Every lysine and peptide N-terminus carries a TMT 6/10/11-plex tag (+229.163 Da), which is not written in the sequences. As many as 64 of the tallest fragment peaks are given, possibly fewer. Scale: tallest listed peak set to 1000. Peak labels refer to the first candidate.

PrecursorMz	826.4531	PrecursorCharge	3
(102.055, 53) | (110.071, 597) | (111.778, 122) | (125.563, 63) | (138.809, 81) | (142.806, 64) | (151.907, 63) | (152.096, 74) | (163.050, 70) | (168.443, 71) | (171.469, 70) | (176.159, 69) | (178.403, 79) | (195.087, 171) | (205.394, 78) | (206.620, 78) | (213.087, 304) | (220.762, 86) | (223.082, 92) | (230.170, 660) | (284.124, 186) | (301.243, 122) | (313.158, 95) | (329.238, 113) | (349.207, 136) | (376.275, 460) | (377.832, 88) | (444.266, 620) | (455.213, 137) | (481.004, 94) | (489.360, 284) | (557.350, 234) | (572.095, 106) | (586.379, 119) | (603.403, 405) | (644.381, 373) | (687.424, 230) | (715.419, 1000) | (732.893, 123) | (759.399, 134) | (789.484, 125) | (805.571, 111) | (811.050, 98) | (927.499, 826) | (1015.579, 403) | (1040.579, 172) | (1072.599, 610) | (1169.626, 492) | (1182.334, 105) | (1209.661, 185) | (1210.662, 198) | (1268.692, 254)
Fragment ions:
* 376.275 = y1
* 489.360 = y2
* 603.403 = y3
* 789.484 = y4
* 1015.579 = y6
* 1072.599 = y7
* 1209.661 = y8
* 329.238 = b1
* 444.266 = b2
* 557.350 = b3
* 644.381 = b4
* 715.419 = b5
* 927.499 = b7
* 1040.579 = b8
* 1169.626 = b9
* 1268.692 = b10
* 586.379 = y3-NH3
* 301.243 = a1
* 687.424 = a5
* 195.087 = HG internal
* 213.087 = PD internal
* 284.124 = APD internal
* 455.213 = PDIE internal
* 102.055 = imm(E)
* 110.071 = imm(H)
* 230.170 = whole tag
* 1210.662 = y8+i
Suggested sequence: VDISAPDIEVHGPEWNLK (0.99)
Mods: only the fixed ones; Elemental formula: C107[13C]8H179N25[15N]2O33; Calculated monoisotopic mass: 2476.3368 Da; Matched intensity: 81%; Cleavages seen: 15 of 17; Organism: Canis lupus; Neutral mass: 2476.337 Da

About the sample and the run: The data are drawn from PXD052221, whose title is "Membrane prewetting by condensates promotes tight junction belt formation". Organism: Canis lupus familiaris. Sample details: strain: MDCK-II. Peptides were generated by digestion with trypsin. The mass spectrometer used for acquisition was Orbitrap Fusion Lumos.